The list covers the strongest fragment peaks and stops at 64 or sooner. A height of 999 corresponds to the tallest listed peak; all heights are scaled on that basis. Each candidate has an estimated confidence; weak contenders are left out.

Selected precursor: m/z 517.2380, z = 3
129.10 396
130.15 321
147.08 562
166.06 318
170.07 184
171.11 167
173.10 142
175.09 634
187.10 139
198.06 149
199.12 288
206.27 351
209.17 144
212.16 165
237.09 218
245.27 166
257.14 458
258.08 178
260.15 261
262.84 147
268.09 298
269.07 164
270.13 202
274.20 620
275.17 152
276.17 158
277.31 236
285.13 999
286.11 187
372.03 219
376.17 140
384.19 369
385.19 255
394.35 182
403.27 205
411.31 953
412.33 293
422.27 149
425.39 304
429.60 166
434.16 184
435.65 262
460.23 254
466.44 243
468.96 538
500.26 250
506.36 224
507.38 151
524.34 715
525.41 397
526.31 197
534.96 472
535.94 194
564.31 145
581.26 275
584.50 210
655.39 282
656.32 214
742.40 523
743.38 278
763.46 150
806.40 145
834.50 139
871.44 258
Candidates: no confident match

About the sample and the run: Taxonomy: Mus musculus. Measured on Orbitrap Fusion Lumos. Fragment tolerance: 0.5 m/z.